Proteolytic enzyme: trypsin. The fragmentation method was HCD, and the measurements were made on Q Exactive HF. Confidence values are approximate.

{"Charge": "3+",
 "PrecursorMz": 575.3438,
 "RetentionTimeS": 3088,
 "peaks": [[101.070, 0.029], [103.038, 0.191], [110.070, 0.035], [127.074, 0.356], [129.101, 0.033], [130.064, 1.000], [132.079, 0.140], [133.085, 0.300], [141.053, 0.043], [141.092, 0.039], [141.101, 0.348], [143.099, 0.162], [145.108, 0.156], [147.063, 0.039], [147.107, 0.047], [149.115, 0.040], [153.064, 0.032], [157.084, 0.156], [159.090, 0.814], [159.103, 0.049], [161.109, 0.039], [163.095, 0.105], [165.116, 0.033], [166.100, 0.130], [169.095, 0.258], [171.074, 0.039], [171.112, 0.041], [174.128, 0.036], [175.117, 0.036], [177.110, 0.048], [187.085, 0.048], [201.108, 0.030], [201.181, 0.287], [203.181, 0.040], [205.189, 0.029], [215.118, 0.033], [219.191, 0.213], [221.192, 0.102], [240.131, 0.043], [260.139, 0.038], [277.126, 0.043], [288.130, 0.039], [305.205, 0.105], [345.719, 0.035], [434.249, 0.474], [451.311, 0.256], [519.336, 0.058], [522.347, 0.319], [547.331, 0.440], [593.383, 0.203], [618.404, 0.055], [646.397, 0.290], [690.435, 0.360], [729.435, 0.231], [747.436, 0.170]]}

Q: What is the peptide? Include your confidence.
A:
1. [+304.2054]-ELVTWTPAAK[+304.2054] - near certain, 99%

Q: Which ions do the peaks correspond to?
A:
141.101: internal-PA-CO
159.090: Imm-W
169.095: internal-PA
240.131: internal-PAA
288.130: internal-TW
345.719: y4(2+)
434.249: b1
451.311: y1
519.336: a2
522.347: y2
547.331: b2
593.383: y3
618.404: a3
646.397: b3
690.435: y4
729.435: b4-H2O

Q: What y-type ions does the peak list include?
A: y1, y2, y3 and y4.

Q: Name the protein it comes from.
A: Nucleoside diphosphate kinase (awd, P08879), residues 139 to 148.